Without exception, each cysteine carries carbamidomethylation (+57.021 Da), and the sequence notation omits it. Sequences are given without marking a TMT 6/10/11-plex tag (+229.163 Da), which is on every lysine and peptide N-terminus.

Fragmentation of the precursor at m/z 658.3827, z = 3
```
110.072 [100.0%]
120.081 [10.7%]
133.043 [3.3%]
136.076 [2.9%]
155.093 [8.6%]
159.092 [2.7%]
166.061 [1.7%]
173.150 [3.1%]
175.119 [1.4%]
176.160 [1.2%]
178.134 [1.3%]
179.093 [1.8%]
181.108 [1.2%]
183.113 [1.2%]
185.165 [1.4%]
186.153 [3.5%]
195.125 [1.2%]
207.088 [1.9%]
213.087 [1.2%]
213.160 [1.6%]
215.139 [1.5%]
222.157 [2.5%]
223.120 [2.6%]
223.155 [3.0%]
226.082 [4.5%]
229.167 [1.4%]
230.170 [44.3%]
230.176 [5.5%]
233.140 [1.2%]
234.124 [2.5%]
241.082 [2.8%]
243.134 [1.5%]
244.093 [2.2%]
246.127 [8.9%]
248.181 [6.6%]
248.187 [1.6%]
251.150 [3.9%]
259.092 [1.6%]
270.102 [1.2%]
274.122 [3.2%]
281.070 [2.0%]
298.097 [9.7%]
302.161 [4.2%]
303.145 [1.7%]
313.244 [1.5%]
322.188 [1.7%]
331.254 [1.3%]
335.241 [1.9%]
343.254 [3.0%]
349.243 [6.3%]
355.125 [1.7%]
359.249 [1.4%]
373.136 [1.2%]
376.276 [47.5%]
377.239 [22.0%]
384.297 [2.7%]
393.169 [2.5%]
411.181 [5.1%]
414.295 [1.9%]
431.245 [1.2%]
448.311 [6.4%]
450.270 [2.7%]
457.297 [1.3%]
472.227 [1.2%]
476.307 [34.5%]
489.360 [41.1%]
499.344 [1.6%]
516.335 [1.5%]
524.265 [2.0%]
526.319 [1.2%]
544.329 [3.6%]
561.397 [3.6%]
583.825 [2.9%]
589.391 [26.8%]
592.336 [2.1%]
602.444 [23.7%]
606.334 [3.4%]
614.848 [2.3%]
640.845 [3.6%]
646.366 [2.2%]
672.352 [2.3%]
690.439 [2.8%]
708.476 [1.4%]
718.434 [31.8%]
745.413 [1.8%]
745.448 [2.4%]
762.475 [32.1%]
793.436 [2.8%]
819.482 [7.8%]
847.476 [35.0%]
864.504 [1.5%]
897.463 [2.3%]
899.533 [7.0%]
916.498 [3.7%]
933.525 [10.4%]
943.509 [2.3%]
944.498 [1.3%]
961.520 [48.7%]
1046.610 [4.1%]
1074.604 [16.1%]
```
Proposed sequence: FVIEENLHCIIK, confident
Elemental formula: C85[13C]8H151N19[15N]2O23S
Mass error: +2.1 ppm
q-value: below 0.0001
Measured neutral mass: 1972.126 Da
Ions assigned:
immonium H	110.072
immonium F	120.081
immonium C(cam)	133.043
internal VI-CO	185.165
internal VI	213.160
internal IE-CO	215.139
internal LH-CO	223.155
internal EN-H2O	226.082
intact tag	230.170
internal EE-H2O	241.082
internal IE	243.134
internal EN	244.093
internal CI-CO	246.127
internal LH	251.150
internal EE	259.092
internal HC-CO	270.102
internal CI	274.122
internal HC	298.097
a1	349.243
internal EEN-H2O	355.125
y1-NH3	359.249
internal EEN	373.136
y1	376.276
b1	377.239
internal LHC	411.181
a2	448.311
y5^2	450.270
b2	476.307
y2	489.360
internal LHCI	524.265
a3	561.397
b3	589.391
y3	602.444
b8^2	606.334
a4	690.439
b4	718.434
y4-NH3	745.448
y4	762.475
a5	819.482
b5	847.476
y5	899.533
a6	933.525
b6-H2O	943.509
b6-NH3	944.498
b6	961.520
a7	1046.610
b7	1074.604

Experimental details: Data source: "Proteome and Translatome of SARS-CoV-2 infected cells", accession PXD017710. Biological source: Homo sapiens. Sample details: run type: fraction series; material: cells; fraction: 6. Proteins were subjected to digestion with trypsin. Peptides were fragmented with HCD and the spectra were recorded on Q Exactive HF.